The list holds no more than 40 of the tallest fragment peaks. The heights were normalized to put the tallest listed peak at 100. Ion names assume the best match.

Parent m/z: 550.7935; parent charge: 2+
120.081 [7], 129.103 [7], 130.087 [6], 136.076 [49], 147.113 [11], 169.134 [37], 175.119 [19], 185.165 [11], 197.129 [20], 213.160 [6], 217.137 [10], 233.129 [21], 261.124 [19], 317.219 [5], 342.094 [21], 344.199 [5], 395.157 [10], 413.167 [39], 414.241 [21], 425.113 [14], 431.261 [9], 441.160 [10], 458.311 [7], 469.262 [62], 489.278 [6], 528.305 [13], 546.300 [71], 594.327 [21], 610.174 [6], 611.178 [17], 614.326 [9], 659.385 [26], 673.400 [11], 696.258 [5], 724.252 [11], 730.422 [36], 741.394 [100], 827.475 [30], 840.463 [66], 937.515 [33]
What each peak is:
mz,ion
147.113,y1
317.219,y3
431.261,y4
594.327,y5
741.394,y6
840.463,y7
937.515,y8
469.262,y8²⁺
261.124,b2
129.103,y1-H2O
130.087,y1-NH3
233.129,a2
169.134,int PV-CO
197.129,int PV
344.199,int PVF
120.081,F immonium
136.076,Y immonium
Candidate: YPVFYNGIK
Certainty: high
Monoisotopic mass: 1099.5702 Da; Error: +2.0 ppm; Bonds covered: 7 of 8; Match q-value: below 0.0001

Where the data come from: Sample from Moorella thermoacetica ATCC 39073. The sample: strain: ATCC 39073. The digesting enzyme was trypsin. Acquisition details: instrument Orbitrap Fusion Lumos, fragmentation HCD.